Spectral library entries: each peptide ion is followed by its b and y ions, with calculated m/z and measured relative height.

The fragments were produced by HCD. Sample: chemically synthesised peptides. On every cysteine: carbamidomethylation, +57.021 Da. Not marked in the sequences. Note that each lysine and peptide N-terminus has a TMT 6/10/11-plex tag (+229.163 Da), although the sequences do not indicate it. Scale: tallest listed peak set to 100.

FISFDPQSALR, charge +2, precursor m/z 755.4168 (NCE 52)
[
(175.119, 100) [y1]
(288.203, 10) [y2]
(359.240, 8) [y3]
(377.239, 96) [b1]
(446.272, 9) [y4]
(490.323, 27) [b2]
(574.331, 2) [y5]
(577.355, 25) [b3]
(671.383, 55) [y6]
(724.423, 4) [b4]
(839.450, 25) [b5]
]

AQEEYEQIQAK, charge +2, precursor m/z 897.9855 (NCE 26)
[
(301.207, 40) [b1]
(376.276, 77) [y1]
(429.266, 36) [b2]
(447.313, 81) [y2]
(558.308, 49) [b3]
(575.371, 100) [y3]
(687.351, 58) [b4]
(688.456, 43) [y4]
(816.514, 53) [y5]
(850.414, 41) [b5]
(945.557, 37) [y6]
(979.457, 60) [b6]
(1107.516, 64) [b7]
(1108.620, 49) [y7]
(1220.600, 75) [b8]
(1237.663, 48) [y8]
(1348.658, 56) [b9]
(1366.705, 31) [y9]
(1419.695, 55) [b10]
(1494.764, 33) [y10]
]

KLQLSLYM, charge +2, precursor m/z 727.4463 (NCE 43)
[
(150.058, 5) [y1]
(313.122, 13) [y2]
(471.331, 67) [b4 2+]
(514.847, 100) [b5 2+]
(571.389, 8) [b6 2+]
(587.428, 18) [b1]
(700.512, 9) [b2]
(828.571, 18) [b3]
(941.655, 6) [b4]
(1028.687, 8) [b5]
]

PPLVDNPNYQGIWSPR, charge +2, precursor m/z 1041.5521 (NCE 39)
[
(175.119, 25) [y1]
(272.172, 36) [y2]
(327.223, 17) [b1]
(359.204, 21) [y3]
(424.276, 6) [b2]
(537.360, 58) [b3]
(545.283, 16) [y4]
(636.428, 33) [b4]
(658.367, 5) [y5]
(715.389, 14) [y6]
(751.455, 100) [b5]
(843.447, 13) [y7]
(865.498, 53) [b6]
(1006.510, 11) [y8]
(1076.594, 12) [b8]
(1120.553, 6) [y9]
(1217.606, 28) [y10]
(1239.657, 7) [b9]
(1331.649, 63) [y11]
]

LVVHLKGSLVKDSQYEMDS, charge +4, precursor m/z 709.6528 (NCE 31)
[
(106.050, 8) [y1]
(221.077, 27) [y2]
(339.729, 7) [b4 2+]
(343.254, 3) [b1]
(352.117, 11) [y3]
(383.602, 8) [b6 3+]
(396.271, 2) [b5 2+]
(402.609, 2) [b7 3+]
(431.620, 4) [b8 3+]
(442.323, 3) [b2]
(469.315, 4) [b9 3+]
(481.160, 2) [y4]
(502.337, 6) [b10 3+]
(541.391, 8) [b3]
(574.900, 3) [b6 2+]
(621.423, 24) [b11 3+]
(644.223, 1) [y5]
(646.926, 1) [b8 2+]
(659.766, 32) [b12 3+]
(678.450, 3) [b4]
(682.359, 4) [y14 3+]
(688.776, 21) [b13 3+]
(703.468, 4) [b9 2+]
(731.463, 89) [b14 3+]
(753.003, 2) [b10 2+]
(785.817, 41) [b15 3+]
(828.831, 100) [b16 3+]
(872.511, 23) [b17 3+]
(910.854, 12) [b18 3+]
]